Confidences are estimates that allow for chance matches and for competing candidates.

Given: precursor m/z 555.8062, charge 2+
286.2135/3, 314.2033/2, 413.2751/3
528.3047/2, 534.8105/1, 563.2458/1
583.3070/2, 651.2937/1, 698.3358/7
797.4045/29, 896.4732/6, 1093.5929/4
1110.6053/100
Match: K[+86.0368]VVDYTTAK
How sure: 90%
Alternative assignments: none in contention
Modifications: hydroxyisobutyrylation on K1
Monoisotopic mass: 1109.5968 Da
Mass error: +0.9 ppm
Bonds covered: 4 of 8
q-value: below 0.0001
Organism: Mus musculus
Precursor neutral mass: 1109.598 Da
Peak assignments:
286.2135/3 <a2>, 314.2033/2 <b2>, 413.2751/3 <b3>
528.3047/2 <b4>, 534.8105/1 <?>, 563.2458/1 <?>
583.3070/2 <y5>, 651.2937/1 <?>, 698.3358/7 <y6>
797.4045/29 <y7>, 896.4732/6 <y8>, 1093.5929/4 <?>
1110.6053/100 <p>

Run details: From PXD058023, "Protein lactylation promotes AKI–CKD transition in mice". Sample from Mus musculus. Experimental condition: material: kidney. Proteolysis was carried out with trypsin. The peptides were measured on timsTOF Pro. Peaks come from MaxQuant's processed lists, in which most multiply charged fragments are given as 1+.